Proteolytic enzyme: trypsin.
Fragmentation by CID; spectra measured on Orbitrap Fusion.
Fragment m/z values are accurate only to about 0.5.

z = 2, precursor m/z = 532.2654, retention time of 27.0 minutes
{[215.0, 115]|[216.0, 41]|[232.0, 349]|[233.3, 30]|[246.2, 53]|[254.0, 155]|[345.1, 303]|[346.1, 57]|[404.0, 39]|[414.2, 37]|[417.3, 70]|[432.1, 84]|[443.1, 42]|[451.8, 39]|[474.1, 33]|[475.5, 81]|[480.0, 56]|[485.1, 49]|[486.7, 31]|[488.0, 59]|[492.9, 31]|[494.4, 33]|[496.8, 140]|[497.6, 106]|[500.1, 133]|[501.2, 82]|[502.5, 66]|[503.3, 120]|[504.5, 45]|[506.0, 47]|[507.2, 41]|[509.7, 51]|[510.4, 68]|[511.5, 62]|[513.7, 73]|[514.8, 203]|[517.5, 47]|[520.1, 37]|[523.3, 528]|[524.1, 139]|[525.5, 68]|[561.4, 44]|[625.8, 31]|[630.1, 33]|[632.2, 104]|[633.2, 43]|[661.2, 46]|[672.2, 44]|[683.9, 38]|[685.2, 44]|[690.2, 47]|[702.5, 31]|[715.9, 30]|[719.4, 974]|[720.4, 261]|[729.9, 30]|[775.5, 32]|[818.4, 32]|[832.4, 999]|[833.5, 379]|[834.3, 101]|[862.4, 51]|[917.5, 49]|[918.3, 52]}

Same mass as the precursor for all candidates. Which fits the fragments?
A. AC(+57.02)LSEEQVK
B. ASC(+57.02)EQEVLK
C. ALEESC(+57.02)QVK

Option A, AC(+57.02)LSEEQVK. b and y ion matches: 13 for A, 3 for B and 6 for C.

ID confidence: near certain
Matched peaks: 832.4 -> y7, 719.4 -> y6, 523.3 -> precursor-H2O^2, 833.5 -> y7 isotope, 232.0 -> b2, 345.1 -> b3, 720.4 -> y6 isotope, 496.8 -> y8^2, 503.3 -> y4, 215.0 -> b2-NH3, 632.2 -> y5, 432.1 -> b4, 246.2 -> y2, 917.5 -> b8, 690.2 -> b6, 672.2 -> b6-H2O, 561.4 -> b5, 633.2 -> y5 isotope, 414.2 -> b4-H2O, 818.4 -> b7